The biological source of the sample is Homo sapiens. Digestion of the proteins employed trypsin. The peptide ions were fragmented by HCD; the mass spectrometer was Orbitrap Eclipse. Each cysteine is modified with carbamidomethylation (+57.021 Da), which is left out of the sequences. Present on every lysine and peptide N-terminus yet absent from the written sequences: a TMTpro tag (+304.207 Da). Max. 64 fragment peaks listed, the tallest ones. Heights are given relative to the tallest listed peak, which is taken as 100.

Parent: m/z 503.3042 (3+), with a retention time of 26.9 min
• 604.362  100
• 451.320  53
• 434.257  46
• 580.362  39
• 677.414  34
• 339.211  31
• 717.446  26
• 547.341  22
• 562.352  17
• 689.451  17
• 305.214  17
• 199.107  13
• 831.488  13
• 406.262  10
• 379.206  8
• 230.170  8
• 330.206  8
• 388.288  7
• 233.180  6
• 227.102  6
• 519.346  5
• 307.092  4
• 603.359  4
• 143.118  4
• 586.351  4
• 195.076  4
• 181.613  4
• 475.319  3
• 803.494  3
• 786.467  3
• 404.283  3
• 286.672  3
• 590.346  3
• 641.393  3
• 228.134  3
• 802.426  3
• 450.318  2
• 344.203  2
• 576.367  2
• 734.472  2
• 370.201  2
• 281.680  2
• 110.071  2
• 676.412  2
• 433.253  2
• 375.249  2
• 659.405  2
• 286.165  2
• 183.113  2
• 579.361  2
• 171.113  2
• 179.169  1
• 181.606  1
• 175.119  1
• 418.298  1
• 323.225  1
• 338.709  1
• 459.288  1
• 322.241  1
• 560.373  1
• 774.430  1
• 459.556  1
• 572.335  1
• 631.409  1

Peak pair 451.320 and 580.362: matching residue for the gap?
Difference 129.042, in line with glutamate (E) (residue mass 129.043).

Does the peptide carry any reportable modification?
No modifications to list.

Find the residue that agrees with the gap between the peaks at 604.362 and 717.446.
The difference is 113.084, which corresponds to leucine or isoleucine (L/I), residue mass 113.084.

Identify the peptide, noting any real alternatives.
ELGLNPEK [confident, 99%]

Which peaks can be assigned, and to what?
604.362 b3; 451.320 y1; 434.257 b1; 580.362 y2; 677.414 y3; 339.211 y3(2+); 717.446 b4; 547.341 b2; 562.352 y2-H2O; 689.451 a4; 305.214 whole tag; 199.107 int(PE-CO); 831.488 b5; 406.262 a1; 330.206 y3-H2O(2+); 227.102 int(PE); 519.346 a2; 143.118 int(LG-CO); 586.351 b3-H2O; 803.494 a5; 228.134 int(LN); 576.367 a3; 281.680 y2-H2O(2+); 659.405 y3-H2O; 171.113 int(LG); 774.430 y4-NH3

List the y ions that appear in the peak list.
y1, y2 and y3.

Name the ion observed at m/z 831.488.
m/z 831.488 is due to b5, that is, the first 5 residues (ELGLN), charge 1+.

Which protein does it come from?
Acetyl-CoA acetyltransferase, cytosolic (ACAT2, Q9BWD1), residues 334 to 341.

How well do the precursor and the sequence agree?
Calculated m/z: 503.3040; error: +0.3 ppm.